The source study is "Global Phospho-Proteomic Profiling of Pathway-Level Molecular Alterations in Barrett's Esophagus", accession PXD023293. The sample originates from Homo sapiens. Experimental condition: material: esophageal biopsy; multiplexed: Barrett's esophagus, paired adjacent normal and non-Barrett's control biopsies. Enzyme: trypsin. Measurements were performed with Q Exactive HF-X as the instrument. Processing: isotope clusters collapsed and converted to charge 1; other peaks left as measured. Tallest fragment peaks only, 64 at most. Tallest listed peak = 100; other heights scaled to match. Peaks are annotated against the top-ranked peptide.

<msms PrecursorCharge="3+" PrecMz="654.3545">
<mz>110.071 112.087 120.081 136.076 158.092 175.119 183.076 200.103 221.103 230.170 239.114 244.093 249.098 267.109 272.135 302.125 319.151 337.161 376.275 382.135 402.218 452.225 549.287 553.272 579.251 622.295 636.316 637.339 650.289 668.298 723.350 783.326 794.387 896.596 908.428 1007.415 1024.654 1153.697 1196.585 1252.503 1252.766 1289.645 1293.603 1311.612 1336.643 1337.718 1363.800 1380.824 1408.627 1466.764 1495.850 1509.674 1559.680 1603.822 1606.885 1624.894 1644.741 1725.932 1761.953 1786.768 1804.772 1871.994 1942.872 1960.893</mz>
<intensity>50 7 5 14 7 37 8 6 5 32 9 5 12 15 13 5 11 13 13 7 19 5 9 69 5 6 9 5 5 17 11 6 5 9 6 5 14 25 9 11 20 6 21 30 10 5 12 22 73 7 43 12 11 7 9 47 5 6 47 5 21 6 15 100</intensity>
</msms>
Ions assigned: {"110.071": "immonium H", "136.076": "immonium Y", "183.076": "b2-NH3", "200.103": "b2", "230.170": "intact tag", "319.151": "b3-H2O", "337.161": "b3", "376.275": "y1", "382.135": "int HED", "896.596": "y3", "1024.654": "y4", "1153.697": "y5", "1252.766": "y6", "1363.800": "y7-NH3", "1380.824": "y7", "1495.850": "y8", "1606.885": "y9-H2O", "1624.894": "y9", "1761.953": "y10", "1871.994": "y11-H2O"}
Assignment: AQHEDQVEQYK[TMT6plex]K[TMT6plex]
P(correct): 99%
Modified residues: a TMT 6/10/11-plex tag on K11 and a TMT 6/10/11-plex tag on K12
Elemental formula: C80[13C]8H139N21[15N]2O27
Precursor mass error: -0.2 ppm
Intensity explained: 38%
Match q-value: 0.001
Protein match: Prelamin-A/C (LMNA, P02545)
Position in protein: 250-261
Residues the ladder does not order: A1-Q2, Y10-K11